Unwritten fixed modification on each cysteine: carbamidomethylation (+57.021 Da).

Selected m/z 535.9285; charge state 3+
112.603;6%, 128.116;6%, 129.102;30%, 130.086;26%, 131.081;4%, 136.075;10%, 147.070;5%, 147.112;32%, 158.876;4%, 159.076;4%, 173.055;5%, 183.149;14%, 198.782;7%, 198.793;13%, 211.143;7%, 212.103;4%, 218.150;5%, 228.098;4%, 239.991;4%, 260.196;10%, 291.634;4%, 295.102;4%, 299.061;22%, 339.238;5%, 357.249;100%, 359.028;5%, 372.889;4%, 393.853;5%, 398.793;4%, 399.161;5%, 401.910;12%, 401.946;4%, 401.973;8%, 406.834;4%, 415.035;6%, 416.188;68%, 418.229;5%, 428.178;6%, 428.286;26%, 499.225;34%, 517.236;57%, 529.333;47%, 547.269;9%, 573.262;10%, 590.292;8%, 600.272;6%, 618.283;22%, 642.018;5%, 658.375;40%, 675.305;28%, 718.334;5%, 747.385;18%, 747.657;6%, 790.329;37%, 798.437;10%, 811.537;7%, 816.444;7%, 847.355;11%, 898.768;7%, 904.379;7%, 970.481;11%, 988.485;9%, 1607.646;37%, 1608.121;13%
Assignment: RGSDTTGDGTETAPLK [0.99]
Elemental formula: C64H108N20O28
Monoisotopic mass: 1604.7642 Da
Precursor mass error: -0.3 ppm
Share of listed intensity explained: 70%
Cleavages seen: 12 of 15
From protein: Asparagine--tRNA ligase, cytoplasmic (G4LWW1)
Location: 9-24
Species: Schistosoma mansoni
Fragment matches: 357.249: y_3; 416.188: b_4; 517.236: b_5; 529.333: y_5; 658.375: y_6; 790.329: b_8; 499.225: b_5-H2O; 147.112: y_1; 129.102: y_1-H2O; 675.305: b_7; 130.086: y_1-NH3; 428.286: y_4; 618.283: b_6; 183.149: PL-CO internal; 970.481: y_10-H2O; 847.355: b_9; 798.437: y_8-H2O; 260.196: y_2; 988.485: y_10; 590.292: a_6; 211.143: PL internal; 816.444: y_8; 600.272: b_6-H2O; 339.238: y_3-H2O; 173.055: GD internal; 399.161: b_4-NH3; 131.081: TG-CO internal; 159.076: TG internal

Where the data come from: The sample was prepared from Schistosoma mansoni. Enzyme: trypsin. The data come from Q Exactive HF.